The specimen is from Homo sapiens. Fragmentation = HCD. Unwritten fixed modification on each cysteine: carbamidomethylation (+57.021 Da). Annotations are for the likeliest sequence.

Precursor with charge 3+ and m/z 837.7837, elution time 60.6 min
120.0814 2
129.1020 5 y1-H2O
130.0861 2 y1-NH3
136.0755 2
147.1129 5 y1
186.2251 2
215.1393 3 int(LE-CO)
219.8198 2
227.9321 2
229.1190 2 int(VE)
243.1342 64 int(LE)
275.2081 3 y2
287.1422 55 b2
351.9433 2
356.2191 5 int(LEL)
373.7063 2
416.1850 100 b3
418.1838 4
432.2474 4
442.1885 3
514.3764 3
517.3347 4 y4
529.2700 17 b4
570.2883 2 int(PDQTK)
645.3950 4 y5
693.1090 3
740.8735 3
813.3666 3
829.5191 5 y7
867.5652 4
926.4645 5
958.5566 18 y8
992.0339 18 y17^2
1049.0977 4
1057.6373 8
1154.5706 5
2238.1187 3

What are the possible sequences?
1. (ac)-MLELPDQTKENLVEALQELKK | 99%

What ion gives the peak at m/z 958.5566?
Peak at m/z 958.5566, assigned y8: the last 8 residues (EALQELKK), charge 1+.

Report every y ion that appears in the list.
y1, y2, y4, y5, y7, y8 and y17.

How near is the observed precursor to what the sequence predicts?
Referenced to the computed m/z of 837.7840, the error is -0.4 ppm.

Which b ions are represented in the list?
b2, b3 and b4.